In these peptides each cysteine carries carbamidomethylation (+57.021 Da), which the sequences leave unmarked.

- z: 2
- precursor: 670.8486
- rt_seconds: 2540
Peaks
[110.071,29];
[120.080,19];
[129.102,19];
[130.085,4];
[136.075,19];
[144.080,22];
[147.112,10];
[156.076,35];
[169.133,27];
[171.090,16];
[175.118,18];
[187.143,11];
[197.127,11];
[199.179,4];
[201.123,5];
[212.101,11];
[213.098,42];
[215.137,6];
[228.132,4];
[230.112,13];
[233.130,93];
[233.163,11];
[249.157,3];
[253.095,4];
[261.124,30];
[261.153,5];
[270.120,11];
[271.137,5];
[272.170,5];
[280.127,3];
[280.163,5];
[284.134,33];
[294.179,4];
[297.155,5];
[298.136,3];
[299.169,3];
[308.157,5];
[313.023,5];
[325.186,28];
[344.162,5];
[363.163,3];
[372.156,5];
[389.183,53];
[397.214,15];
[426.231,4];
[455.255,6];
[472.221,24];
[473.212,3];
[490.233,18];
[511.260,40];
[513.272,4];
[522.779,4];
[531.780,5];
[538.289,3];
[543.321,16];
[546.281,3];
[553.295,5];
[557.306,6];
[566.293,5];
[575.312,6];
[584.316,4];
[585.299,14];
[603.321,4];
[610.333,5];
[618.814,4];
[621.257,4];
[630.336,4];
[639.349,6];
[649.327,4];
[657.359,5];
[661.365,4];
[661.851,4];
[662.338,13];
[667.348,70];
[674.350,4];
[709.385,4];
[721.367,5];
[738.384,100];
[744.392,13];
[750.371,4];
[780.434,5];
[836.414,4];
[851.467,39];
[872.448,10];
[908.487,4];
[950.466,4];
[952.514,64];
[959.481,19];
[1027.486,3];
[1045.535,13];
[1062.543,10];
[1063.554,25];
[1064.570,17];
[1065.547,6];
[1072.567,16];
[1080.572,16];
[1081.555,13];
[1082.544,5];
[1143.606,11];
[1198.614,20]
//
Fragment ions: {"156.076": "y1 +H", "213.098": "y2 +G", "284.134": "y3 +A", "397.214": "y4 +L", "511.260": "y5 +N", "610.333": "y6 +V", "667.348": "y7 +G", "738.384": "y8 +A", "851.467": "y9 +L", "952.514": "y10 +T", "1080.572": "y11 +Q", "261.124": "b2 +M(+15.99)L", "389.183": "b3 +Q", "490.233": "b4 +T", "674.350": "b6 +LA", "297.155": "y6-NH3^2+", "1063.554": "y11-NH3", "531.780": "y11-H2O^2+", "197.127": "b2-CH4SO", "325.186": "b3-CH4SO", "372.156": "b3-NH3", "426.231": "b4-CH4SO", "472.221": "b4-H2O", "585.299": "b5-H2O", "233.130": "a2", "662.338": "parent-NH3^2+", "187.143": "int TL-CO", "212.101": "int QT-H2O", "215.137": "int TL", "228.132": "int NL", "230.112": "int QT", "271.137": "int GVN", "299.169": "int NLA", "110.071": "imm. H"}
Assignment: M(+15.99)LQTLAGVNLAGH (confidence 0.99)
Chemical formula: C57H97N17O18S
Theoretical neutral mass: 1339.6918 Da
Matched intensity: 63%
Taxon: Homo sapiens
Measured neutral mass: 1339.683 Da
Stretches of unproven order: M1-L2

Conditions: The sample was obtained from Homo sapiens. Fragmentation was carried out by HCD.